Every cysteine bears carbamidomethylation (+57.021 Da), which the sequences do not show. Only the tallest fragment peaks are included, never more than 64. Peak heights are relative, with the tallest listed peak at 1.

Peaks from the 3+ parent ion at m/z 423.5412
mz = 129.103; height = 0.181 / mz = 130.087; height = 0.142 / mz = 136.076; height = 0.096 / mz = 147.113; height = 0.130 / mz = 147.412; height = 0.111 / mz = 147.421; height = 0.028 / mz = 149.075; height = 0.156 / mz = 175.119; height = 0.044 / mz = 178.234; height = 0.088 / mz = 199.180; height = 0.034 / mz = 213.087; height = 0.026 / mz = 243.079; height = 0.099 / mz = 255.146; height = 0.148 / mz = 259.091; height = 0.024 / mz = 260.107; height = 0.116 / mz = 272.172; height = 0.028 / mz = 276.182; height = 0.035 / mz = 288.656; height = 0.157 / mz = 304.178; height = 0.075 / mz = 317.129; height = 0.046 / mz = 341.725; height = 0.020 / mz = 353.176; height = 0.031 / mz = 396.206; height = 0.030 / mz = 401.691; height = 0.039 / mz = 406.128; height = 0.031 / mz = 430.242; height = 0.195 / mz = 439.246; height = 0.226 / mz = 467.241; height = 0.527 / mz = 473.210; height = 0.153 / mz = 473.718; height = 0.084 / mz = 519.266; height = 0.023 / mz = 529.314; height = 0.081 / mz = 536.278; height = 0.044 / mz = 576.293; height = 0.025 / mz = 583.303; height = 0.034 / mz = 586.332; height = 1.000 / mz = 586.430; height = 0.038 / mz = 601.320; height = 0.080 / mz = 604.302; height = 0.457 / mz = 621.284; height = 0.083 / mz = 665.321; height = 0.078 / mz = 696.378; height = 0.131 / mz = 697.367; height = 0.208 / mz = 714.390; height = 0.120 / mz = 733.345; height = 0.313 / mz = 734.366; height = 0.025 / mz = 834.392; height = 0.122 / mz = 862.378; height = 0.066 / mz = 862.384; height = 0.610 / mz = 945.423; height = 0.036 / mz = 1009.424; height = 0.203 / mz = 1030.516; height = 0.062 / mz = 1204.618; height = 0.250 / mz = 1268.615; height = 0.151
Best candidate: RFYHEEM(+15.99)IK (almost certain)
Elemental formula: C57H85N15O16S; Calculated mass: 1267.6019 Da; Mass error: -0.1 ppm; Intensity explained: 49%; Cleavages seen: 7 of 8
Annotation:
mz,ion
147.113,y1
536.278,y4
665.321,y5
401.691,y6^2
304.178,b2
467.241,b3
604.302,b4
733.345,b5
862.384,b6
1009.424,b7
129.103,y1-H2O
130.087,y1-NH3
601.320,y5-CH4SO
945.423,b7-CH4SO
276.182,a2
439.246,a3
834.392,a6
1268.615,prec
259.091,EE internal
406.128,EEM(+15.99) internal
136.076,Y immonium

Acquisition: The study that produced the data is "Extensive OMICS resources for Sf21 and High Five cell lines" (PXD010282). The study covers Spodoptera frugiperda and Trichoplusia ni. Protease: trypsin. Fragment peaks have been charge-reduced to 1+ wherever their charge could be determined.